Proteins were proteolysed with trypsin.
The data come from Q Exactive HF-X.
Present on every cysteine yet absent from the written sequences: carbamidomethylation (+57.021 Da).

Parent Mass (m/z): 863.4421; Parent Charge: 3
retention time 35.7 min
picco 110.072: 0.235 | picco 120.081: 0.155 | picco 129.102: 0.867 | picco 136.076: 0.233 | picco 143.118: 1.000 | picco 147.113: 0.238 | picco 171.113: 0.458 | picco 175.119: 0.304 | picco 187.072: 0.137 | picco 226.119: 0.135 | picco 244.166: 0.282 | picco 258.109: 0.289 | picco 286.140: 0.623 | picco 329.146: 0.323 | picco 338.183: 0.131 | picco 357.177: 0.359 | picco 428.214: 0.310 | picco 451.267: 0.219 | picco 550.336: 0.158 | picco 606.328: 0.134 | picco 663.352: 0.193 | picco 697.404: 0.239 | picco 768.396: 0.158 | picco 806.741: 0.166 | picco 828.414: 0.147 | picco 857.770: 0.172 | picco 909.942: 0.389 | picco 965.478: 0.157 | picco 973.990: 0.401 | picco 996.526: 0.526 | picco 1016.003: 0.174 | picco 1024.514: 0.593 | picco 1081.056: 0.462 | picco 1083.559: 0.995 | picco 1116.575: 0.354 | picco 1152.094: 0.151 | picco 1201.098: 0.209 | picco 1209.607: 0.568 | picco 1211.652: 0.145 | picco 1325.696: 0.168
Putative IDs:
#1 AVDAALTKYNSENKSGNQFVLYR | almost certain, 99%
PTMs: none
Error: +0.5 ppm
Bond coverage: 17 of 22
Stretches of unproven order: A1-V2, N10-E12, G16-Q18
Explained peaks:
120.081	immonium F
136.076	immonium Y
143.118	a2
171.113	b2
175.119	y1
187.072	int. DA
258.109	int. DAA
286.140	b3
338.183	y2
357.177	b4
428.214	b5
451.267	y3
550.336	y4
606.328	y10(2+)
663.352	y11(2+)
697.404	y5
768.396	y20(3+)
806.741	y21(3+)
828.414	y14(2+)
857.770	p-17(3+)
909.942	y15(2+)
965.478	y16-17(2+)
973.990	y16(2+)
996.526	y8
1016.003	y17-17(2+)
1024.514	y17(2+)
1081.056	y18(2+)
1083.559	y9
1116.575	y19(2+)
1152.094	y20(2+)
1201.098	y21-17(2+)
1209.607	y21(2+)
1211.652	y10
1325.696	y11